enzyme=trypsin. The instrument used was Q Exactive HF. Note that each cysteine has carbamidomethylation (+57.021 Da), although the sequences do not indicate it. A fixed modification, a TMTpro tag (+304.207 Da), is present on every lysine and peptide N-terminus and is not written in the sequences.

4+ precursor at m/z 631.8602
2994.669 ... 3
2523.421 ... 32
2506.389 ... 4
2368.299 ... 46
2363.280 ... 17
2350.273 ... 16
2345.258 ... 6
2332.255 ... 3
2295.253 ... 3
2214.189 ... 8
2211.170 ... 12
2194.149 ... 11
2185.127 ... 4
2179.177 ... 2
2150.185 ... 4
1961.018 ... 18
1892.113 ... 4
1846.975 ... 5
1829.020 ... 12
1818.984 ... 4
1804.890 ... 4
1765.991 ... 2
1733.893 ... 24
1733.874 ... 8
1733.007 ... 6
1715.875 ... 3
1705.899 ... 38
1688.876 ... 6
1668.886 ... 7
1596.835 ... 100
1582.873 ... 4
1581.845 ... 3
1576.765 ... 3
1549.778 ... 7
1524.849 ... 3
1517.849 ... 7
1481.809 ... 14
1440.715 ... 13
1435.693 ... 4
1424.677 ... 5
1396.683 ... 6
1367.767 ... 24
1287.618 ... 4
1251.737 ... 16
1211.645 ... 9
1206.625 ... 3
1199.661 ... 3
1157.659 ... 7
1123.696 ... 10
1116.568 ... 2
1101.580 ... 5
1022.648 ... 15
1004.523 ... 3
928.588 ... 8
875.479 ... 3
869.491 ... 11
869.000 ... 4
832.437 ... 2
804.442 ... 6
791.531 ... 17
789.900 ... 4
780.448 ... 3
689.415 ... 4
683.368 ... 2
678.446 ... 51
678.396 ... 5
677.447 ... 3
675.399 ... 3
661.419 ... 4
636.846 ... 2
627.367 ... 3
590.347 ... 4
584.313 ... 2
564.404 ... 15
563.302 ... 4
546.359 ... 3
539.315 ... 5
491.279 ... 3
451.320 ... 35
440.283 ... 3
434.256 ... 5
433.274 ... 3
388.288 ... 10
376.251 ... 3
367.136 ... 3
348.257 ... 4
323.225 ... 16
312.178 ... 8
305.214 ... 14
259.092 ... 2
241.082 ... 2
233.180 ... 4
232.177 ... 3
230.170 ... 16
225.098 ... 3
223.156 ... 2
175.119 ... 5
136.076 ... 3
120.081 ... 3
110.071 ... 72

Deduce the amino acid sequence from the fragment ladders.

Neutral precursor mass: 2523.412 Da, from m/z 631.8602 at charge 4+.

y ions in order from the C-terminus, measured from water plus a proton (19.018):
y1 451.320: +432.302 = K(+304.21)
y2 564.404: +113.084 = L/I
y3 678.446: +114.042 = N
y4 791.531: +113.085 = L/I
y5 928.588: +137.057 = H
y7 1157.659: +229.071 = perhaps D + N (order unknown)
What remains between the final y ion and the whole peptide (MH+)? 1366.76 = a gap (residues unknown)

b series, N-terminal end first, starting from the mass of a proton (1.007):
b1 434.256: +433.249 = E with the terminal +304.21
b2 491.279: +57.023 = G
b3 590.347: +99.068 = V
b4 1022.648: +432.301 = K(+304.21)
b5 1123.696: +101.048 = T
b7 1367.767: +244.071 = perhaps D + E, or M(+15.99) + P (order unknown)
b8 1481.809: +114.042 = N
b9 1596.835: +115.026 = D
b10 1733.893: +137.058 = H
b11 1846.975: +113.082 = L/I
b12 1961.018: +114.043 = N
Gap from the last b ion to MH+ - H2O: 545.39 = perhaps K(+304.21) + L/I (order unknown)

These singly charged ions give only part of the sequence: EGVKT[244.071]NDHLNLK. Each L may be isoleucine.

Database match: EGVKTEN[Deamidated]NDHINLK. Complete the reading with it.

244.071 = EN[Deamidated] (calculated 244.070)
The whole peptide comes to 2523.411 Da, against 2523.412 measured.

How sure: high
Peak identities:
y1	451.320
y2	564.404
y3	678.446
y4	791.531
y5	928.588
y7	1157.659
y8++	636.846
b1	434.256
b2	491.279
b3	590.347
b4	1022.648
b5	1123.696
b7	1367.767
b8	1481.809
b9	1596.835
b10	1733.893
b11	1846.975
b12	1961.018
y3-NH3	661.419
b10-H2O	1715.875
a10	1705.899
a11	1818.984
internal NDH	367.136
imm. H	110.071
tag ion	305.214